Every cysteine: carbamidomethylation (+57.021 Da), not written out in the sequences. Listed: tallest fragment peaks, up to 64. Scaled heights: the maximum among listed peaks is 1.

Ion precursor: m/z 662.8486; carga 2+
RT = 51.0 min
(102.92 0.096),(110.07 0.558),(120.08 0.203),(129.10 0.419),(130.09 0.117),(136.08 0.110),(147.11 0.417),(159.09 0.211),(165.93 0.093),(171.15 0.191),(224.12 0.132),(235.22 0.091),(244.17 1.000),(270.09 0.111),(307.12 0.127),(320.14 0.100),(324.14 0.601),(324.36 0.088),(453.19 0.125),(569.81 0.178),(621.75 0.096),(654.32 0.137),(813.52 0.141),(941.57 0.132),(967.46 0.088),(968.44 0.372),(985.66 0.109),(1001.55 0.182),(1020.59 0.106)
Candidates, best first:
#1 WHELSTDVLPK: 0.99
Chemical formula: C61H93N15O18
Monoisotopic mass: 1323.6823 Da
Intensity explained: 66%
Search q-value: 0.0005
Residues the ladder does not order: L4-V8
What each peak is:
110.07	imm H
129.10	y1-H2O
130.09	y1-NH3
147.11	y1
159.09	imm W
244.17	y2
324.14	b2
453.19	b3
569.81	y10 2+
968.44	b8
1001.55	y9

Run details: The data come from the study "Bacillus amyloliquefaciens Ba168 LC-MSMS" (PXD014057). The biological source of the sample is Bacillus amyloliquefaciens. Sample details: strain: Ba168 (CGMCC 6462); material: culture supernatant proteins; medium: inorganic nitrogen medium (glucose, ammonium sulfate); time: 72 h; extract: ammonium sulfate precipitate, tryptic digest. Digestion was done with trypsin. The instrument was Q Exactive.